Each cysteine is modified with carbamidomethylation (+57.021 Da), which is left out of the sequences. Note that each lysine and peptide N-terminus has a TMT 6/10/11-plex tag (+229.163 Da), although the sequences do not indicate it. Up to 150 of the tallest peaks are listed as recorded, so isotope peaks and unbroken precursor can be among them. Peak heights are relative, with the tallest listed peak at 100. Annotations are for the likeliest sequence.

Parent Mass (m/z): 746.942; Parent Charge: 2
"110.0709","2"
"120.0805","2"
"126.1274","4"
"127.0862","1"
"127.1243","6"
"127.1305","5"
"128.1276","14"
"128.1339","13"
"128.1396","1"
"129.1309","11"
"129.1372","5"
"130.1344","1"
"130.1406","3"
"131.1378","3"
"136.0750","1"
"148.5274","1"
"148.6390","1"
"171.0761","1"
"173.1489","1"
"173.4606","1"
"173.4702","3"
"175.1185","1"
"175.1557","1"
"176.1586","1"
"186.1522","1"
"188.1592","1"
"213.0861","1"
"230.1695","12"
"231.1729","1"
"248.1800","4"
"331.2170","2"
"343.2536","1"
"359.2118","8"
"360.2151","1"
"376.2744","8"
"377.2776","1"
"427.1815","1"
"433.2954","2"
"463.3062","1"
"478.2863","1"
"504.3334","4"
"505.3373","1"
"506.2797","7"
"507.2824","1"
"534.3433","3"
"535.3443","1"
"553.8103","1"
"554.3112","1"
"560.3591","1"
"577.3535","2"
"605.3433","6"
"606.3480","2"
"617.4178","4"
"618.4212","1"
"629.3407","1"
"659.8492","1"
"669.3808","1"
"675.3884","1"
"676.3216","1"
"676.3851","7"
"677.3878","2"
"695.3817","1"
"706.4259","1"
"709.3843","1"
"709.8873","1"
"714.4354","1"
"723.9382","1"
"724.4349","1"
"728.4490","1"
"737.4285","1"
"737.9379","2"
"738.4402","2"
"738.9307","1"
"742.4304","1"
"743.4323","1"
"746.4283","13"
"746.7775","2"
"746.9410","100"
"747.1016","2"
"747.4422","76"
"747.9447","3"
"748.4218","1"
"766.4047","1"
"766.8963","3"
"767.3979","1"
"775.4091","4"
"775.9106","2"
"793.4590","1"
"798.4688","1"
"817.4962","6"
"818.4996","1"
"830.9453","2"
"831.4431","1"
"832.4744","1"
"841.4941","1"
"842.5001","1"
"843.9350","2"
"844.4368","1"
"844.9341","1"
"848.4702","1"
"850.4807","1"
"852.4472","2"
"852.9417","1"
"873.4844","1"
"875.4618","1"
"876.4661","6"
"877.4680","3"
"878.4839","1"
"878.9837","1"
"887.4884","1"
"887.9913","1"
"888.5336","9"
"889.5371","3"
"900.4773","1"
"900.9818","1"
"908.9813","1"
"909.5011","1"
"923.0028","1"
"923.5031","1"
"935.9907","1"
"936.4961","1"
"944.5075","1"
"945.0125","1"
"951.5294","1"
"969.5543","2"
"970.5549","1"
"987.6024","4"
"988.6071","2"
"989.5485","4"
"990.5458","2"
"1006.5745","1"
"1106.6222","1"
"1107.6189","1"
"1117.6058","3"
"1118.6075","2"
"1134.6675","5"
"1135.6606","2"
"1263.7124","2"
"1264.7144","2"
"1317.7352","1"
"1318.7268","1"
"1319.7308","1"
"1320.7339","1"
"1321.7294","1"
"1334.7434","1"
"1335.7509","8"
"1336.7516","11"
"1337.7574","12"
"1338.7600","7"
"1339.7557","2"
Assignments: 376.2744 [y1], 504.3334 [y2], 617.4178 [y3], 817.4962 [y5], 888.5336 [y6], 987.6024 [y7], 1134.6675 [y8], 359.2118 [b1], 506.2797 [b2], 605.3433 [b3], 676.3851 [b4], 876.4661 [b6], 989.5485 [b7], 1117.6058 [b8], 728.4490 [y4-H2O], 331.2170 [a1], 478.2863 [a2], 577.3535 [a3], 848.4702 [a6], 737.9379 [precursor-H2O^2], 746.9410 [precursor^2], 120.0805 [Imm-F], 230.1695 [cleaved tag], 126.1274 [reporter ion], 127.1243 [reporter ion], 127.1305 [reporter ion], 128.1276 [reporter ion], 128.1339 [reporter ion], 128.1396 [reporter ion], 129.1309 [reporter ion], 129.1372 [reporter ion], 130.1344 [reporter ion], 130.1406 [reporter ion], 131.1378 [reporter ion], 231.1729 [cleaved tag isotope], 360.2151 [b1 isotope], 377.2776 [y1 isotope], 505.3373 [y2 isotope], 507.2824 [b2 isotope], 606.3480 [b3 isotope], 618.4212 [y3 isotope], 677.3878 [b4 isotope], 738.4402 [precursor-H2O^2 isotope], 747.4422 [precursor^2 isotope], 747.9447 [precursor^2 2nd isotope], 818.4996 [y5 isotope], 877.4680 [b6 isotope], 889.5371 [y6 isotope], 988.6071 [y7 isotope], 990.5458 [b7 isotope], 1118.6075 [b8 isotope]
Potential peptides: {"EFVAAELQK": "99%"}
Chemical formula: C63[13C]8H115N13[15N]2O19; Intensity explained: 72%; Cleavages seen: 7 of 8; Taxon: Chaetomium thermophilum; Order taken from the database: A5-E6

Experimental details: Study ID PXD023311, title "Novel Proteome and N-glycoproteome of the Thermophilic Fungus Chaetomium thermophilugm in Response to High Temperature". The sample originates from Thermochaetoides thermophila. Sample conditions: strain: CGMCC 3.17990; material: mycelium; medium: CCM medium; time: 3 days growth; temperature: 30, 50 and 55 °C mixed in one TMT set; fraction: 17. Enzymatic digestion was performed using trypsin. Mass spectrometer Q Exactive Plus, fragmentation HCD.